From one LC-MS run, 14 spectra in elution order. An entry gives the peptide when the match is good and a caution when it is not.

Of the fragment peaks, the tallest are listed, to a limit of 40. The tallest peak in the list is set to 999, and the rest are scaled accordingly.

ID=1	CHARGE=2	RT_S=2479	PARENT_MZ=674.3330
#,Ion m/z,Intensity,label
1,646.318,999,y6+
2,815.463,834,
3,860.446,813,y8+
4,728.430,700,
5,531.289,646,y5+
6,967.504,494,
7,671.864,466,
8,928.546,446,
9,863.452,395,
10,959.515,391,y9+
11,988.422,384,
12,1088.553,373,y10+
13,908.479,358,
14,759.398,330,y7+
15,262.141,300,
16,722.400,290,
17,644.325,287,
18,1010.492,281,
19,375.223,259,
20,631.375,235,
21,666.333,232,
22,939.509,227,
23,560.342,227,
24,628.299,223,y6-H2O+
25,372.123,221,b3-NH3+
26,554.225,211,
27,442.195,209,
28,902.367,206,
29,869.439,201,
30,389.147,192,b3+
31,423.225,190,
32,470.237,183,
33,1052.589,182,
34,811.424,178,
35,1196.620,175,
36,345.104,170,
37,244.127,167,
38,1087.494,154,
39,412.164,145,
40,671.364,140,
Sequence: QMEVTIN(deam)GIGER
Estimated confidence: 0.99
Next best: n/a
Calculated mass: 1346.6500 Da; Matched intensity: 32%; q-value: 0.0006; Neutral mass: 1346.651 Da

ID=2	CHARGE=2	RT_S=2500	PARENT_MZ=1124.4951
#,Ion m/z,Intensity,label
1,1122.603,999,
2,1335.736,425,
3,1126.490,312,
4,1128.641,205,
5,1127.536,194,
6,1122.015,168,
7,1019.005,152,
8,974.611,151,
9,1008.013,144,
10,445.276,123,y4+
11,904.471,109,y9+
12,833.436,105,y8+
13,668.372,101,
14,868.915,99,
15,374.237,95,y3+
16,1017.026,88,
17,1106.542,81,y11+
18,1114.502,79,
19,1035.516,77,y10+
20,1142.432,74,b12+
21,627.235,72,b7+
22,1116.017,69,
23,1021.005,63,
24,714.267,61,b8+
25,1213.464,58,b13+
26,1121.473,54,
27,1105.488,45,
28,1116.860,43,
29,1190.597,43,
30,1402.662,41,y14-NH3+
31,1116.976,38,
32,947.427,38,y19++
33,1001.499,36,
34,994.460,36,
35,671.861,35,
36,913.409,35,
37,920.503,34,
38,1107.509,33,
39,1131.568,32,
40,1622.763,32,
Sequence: EN(-nh3)GASNASDQNAAMADSSVALNK
Estimated confidence: 0.25
Next best: ENGASN(-nh3)ASDQNAAMADSSVALNK (0.05)
Localization is not certain.
Neutral mass: 2246.976 Da

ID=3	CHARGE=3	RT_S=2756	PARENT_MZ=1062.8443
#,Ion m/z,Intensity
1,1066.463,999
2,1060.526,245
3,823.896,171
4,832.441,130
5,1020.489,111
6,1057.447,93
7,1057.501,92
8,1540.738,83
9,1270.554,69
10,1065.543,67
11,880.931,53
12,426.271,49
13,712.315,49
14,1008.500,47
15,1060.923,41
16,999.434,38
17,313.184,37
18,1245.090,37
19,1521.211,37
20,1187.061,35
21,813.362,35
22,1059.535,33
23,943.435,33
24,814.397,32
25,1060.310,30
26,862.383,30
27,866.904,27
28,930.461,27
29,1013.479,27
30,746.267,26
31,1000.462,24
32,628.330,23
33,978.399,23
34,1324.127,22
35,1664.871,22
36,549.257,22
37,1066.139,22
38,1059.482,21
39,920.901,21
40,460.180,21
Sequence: none found
Neutral mass: 3185.511 Da

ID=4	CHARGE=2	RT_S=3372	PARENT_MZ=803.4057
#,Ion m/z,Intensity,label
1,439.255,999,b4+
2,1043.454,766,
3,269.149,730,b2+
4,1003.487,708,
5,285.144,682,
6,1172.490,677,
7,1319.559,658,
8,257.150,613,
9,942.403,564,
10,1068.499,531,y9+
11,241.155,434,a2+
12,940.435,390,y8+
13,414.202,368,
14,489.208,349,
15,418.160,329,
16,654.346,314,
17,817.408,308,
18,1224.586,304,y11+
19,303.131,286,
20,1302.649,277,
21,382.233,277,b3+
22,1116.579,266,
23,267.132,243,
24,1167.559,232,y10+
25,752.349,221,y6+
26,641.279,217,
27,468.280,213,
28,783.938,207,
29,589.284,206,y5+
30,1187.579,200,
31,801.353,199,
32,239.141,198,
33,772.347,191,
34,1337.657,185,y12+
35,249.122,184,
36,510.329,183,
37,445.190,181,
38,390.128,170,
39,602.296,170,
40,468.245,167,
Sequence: (+26)-LEIGVQSTYEDVAR
Estimated confidence: 0.85
Next best: n/a
Calculated mass: 1604.8046 Da; Matched intensity: 31%; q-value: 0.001; Neutral mass: 1604.797 Da

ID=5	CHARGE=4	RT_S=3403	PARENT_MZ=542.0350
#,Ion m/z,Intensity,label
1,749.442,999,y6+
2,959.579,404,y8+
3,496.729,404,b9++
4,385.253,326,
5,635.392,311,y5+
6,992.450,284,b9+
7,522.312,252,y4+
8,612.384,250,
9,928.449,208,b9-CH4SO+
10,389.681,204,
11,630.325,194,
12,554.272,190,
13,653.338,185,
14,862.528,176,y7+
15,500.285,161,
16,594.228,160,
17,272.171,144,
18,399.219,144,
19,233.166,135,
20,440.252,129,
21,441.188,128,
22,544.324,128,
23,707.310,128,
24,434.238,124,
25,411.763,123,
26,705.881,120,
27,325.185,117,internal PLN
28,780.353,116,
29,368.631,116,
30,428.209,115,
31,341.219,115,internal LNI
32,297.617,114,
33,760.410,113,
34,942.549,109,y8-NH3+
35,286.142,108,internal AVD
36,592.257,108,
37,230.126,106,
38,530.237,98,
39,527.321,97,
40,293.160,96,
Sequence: VDPM(ox)HPDLAVDPLNILRPH
Estimated confidence: 0.90
Next best: n/a
Calculated mass: 2164.1099 Da; Matched intensity: 46%; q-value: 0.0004; Protein's organism: Arabidopsis thaliana; Neutral mass: 2164.111 Da

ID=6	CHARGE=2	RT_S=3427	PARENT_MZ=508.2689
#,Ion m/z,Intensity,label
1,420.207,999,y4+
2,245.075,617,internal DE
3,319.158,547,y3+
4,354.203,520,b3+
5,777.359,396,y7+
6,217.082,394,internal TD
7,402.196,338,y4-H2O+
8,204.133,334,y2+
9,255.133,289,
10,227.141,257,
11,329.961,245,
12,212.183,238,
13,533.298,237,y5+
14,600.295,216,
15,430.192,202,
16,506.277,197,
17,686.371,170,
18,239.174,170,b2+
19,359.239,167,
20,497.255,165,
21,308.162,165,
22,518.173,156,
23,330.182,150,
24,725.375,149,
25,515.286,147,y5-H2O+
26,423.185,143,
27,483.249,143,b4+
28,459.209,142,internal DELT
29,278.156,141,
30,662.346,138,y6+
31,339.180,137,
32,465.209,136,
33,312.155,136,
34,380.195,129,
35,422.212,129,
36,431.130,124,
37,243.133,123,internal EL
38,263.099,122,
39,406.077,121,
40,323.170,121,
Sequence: (+26)-VLDELTDGK
Estimated confidence: 0.90
Next best: n/a
Calculated mass: 1014.5233 Da; Matched intensity: 56%; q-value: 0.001; Neutral mass: 1014.523 Da

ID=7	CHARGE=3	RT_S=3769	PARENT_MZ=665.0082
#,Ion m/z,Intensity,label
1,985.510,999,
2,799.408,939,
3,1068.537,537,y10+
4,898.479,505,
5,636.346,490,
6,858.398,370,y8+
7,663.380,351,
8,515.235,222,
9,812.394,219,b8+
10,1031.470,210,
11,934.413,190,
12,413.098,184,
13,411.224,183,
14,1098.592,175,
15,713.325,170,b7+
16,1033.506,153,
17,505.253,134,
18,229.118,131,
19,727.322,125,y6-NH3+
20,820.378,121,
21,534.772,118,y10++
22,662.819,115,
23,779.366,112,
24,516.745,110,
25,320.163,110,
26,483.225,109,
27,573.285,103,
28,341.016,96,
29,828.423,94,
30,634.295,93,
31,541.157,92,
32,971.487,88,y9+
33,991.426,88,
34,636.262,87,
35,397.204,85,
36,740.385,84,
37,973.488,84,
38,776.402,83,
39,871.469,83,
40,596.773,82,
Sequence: AAC(cam)EAPLVLPLGGFTYGEK
Estimated confidence: 0.90
Next best: n/a
Calculated mass: 1992.0026 Da; Matched intensity: 20%; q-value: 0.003; Neutral mass: 1992.003 Da

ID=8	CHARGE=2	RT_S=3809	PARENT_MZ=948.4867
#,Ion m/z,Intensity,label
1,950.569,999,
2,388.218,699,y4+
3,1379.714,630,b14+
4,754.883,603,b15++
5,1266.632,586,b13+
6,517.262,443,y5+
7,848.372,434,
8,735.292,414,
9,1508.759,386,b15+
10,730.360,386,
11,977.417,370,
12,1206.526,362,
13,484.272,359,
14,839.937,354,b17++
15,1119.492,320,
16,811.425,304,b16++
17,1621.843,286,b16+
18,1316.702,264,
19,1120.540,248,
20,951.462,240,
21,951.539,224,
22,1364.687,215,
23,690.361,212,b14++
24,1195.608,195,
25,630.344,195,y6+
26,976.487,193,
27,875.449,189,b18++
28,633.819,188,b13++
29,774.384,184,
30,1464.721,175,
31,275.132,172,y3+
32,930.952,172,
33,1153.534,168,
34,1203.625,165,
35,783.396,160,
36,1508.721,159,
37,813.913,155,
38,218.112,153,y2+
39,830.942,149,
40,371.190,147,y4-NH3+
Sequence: TGPGSDSLSHTLLLELGAQ
Estimated confidence: 0.90
Next best: n/a
Calculated mass: 1894.9636 Da; Matched intensity: 45%; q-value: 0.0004; Neutral mass: 1894.959 Da

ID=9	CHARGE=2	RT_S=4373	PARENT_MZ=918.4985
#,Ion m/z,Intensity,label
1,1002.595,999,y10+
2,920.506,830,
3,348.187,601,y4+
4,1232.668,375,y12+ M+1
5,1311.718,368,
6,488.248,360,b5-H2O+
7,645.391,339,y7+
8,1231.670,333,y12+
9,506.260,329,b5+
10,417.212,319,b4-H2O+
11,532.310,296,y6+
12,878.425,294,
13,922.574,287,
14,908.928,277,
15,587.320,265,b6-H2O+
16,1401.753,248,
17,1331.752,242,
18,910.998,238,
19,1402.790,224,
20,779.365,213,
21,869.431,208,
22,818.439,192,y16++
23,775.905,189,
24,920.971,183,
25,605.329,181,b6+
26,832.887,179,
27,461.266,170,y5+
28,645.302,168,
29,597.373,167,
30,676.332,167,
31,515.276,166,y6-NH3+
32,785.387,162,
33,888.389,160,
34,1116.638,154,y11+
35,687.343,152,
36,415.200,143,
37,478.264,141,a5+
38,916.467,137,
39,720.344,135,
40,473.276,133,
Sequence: SISFAVDNPFLLAIGGSK
Estimated confidence: 0.99
Next best: n/a
Calculated mass: 1834.9829 Da; Matched intensity: 49%; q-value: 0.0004; Neutral mass: 1834.982 Da

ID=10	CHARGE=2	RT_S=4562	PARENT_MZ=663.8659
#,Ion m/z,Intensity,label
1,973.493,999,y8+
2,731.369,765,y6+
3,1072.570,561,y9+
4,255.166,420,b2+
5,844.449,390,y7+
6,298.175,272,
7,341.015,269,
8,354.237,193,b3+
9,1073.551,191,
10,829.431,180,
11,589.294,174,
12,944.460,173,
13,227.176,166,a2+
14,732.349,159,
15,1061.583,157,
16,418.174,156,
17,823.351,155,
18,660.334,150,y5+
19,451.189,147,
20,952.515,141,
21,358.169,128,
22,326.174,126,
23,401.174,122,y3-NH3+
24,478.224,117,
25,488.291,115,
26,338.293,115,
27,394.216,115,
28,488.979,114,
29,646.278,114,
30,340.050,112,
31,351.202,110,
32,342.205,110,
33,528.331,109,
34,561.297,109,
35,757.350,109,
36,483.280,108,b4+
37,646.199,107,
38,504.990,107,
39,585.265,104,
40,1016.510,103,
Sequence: (ac)-VLVELAELQDR
Estimated confidence: 0.80
Next best: n/a
Neutral mass: 1325.717 Da

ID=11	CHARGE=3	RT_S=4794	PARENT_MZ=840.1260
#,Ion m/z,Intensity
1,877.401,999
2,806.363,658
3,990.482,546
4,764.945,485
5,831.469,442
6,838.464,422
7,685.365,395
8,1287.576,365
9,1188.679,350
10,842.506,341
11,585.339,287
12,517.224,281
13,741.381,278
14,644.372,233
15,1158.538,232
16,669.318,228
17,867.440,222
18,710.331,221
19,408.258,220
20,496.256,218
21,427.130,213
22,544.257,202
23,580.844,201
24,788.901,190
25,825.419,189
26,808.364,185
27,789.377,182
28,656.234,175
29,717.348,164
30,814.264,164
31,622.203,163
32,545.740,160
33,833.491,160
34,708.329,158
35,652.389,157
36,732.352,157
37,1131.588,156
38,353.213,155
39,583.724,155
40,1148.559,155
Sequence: not identified
Neutral mass: 2517.356 Da

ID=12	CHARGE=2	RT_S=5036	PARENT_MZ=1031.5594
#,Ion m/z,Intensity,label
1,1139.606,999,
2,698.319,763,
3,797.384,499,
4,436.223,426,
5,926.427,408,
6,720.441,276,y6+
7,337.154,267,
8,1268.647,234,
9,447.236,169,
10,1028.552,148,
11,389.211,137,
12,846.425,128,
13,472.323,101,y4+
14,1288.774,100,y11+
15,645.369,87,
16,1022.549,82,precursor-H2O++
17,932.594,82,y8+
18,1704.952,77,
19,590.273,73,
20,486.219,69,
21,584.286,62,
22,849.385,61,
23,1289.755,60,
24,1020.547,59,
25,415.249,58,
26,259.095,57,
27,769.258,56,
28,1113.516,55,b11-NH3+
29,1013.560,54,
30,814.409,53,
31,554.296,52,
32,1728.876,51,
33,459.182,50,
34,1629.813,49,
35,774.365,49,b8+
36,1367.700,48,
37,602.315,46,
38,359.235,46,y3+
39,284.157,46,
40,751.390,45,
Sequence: TASVSDNVQEVLVTFLALR
Estimated confidence: 0.60
Next best: n/a
Neutral mass: 2061.104 Da

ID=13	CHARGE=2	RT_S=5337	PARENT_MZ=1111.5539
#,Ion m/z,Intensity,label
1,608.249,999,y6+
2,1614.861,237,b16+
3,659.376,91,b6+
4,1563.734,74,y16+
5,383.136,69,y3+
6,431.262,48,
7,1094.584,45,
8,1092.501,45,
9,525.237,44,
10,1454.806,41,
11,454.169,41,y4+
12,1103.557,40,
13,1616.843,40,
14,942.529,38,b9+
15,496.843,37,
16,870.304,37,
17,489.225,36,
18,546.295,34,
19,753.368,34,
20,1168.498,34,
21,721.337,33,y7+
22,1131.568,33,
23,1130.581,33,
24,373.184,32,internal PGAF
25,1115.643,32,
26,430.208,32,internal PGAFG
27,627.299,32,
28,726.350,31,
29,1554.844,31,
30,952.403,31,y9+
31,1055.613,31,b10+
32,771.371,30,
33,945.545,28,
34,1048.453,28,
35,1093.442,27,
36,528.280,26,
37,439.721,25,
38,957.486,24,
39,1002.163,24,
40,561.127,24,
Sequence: VLDALFPSVLGGTC(cam)AIPGAFGC(cam)
Estimated confidence: 0.90
Next best: n/a
Calculated mass: 2221.0911 Da; Matched intensity: 64%; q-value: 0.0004; Neutral mass: 2221.093 Da

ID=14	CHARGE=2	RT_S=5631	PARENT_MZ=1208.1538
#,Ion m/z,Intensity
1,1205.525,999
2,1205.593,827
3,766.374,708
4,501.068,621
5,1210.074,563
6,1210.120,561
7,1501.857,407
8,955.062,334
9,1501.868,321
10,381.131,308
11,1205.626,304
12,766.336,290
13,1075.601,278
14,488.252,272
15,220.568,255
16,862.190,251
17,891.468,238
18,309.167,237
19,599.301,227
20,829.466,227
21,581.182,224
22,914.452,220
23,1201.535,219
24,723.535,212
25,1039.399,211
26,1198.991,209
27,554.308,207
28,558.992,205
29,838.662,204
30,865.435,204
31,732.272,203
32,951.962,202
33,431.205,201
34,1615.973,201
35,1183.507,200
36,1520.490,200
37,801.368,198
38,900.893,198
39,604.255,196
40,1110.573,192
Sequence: no confident match
Neutral mass: 2414.293 Da

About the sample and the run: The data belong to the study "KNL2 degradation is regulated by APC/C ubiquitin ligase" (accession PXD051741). The biological material was derived from Arabidopsis thaliana. Conditions of this sample: extract: IgG bead affinity purification, in-gel tryptic digest. Peptides were produced with trypsin as the protease. Spectra were acquired on maXis.